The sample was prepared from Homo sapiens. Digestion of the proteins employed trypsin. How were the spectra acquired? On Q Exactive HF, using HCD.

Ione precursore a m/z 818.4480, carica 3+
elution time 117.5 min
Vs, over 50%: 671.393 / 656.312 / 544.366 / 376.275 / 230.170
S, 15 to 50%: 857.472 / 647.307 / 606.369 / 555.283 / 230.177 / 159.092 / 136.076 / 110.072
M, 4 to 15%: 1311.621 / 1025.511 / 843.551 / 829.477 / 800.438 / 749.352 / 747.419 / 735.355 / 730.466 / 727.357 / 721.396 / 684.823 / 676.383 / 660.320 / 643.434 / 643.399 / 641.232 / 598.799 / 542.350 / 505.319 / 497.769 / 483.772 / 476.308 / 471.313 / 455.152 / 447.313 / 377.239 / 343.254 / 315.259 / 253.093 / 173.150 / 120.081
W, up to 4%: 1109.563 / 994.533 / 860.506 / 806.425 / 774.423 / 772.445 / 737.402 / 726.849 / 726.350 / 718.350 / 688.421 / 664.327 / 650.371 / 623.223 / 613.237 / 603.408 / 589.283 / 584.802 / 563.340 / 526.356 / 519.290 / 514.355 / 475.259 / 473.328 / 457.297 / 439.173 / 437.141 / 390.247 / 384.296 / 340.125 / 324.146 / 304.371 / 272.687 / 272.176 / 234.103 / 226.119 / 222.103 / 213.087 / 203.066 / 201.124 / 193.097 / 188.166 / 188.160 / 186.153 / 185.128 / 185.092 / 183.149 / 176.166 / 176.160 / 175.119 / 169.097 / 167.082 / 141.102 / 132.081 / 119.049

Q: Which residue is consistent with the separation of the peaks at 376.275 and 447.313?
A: The gap is 71.038, which matches alanine (A), residue mass 71.037.

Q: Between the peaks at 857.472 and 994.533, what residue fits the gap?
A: The step is 137.061; histidine (H) has residue mass 137.059 and matches it.

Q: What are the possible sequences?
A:
- [TMT6plex]-LQAEWHDSDWILSVPAK[TMT6plex] (99%)

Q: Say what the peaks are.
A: immonium H at 110.072, int. PA-CO at 141.102, immonium W at 159.092, int. PA at 169.097, int. LS at 201.124, int. DS at 203.066, tag ion at 230.170, int. HD at 253.093, y3++ at 272.687, a1+ at 315.259, int. WH at 324.146, int. HDS at 340.125, b1+ at 343.254, y1+ at 376.275, int. WHD at 439.173, y2+ at 447.313, int. HDSD at 455.152, b2+ at 471.313, b6++ at 497.769, a3+ at 514.355, y3-H2O+ at 526.356, b3+ at 542.350, y3+ at 544.366, b7++ at 555.283, b8++ at 598.799, a4+ at 643.399, y4+ at 643.434, b9-H2O++ at 647.307, b9++ at 656.312, b4+ at 671.393, y11-H2O++ at 721.396, y5+ at 730.466, b10++ at 749.352, a5+ at 829.477, y6+ at 843.551, b5+ at 857.472, b6+ at 994.533, b7+ at 1109.563, b9+ at 1311.621

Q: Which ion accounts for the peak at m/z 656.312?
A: That's b9++ at m/z 656.312, in other words the first 9 residues (LQAEWHDSD), charge 2+.

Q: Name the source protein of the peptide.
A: ATP-dependent RNA helicase DDX50 (DDX50, Q9BQ39), residues 644 to 660.

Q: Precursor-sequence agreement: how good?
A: Computed m/z 818.4458, giving +2.7 ppm error.

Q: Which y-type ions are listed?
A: y1, y2, y3, y4, y5 and y6.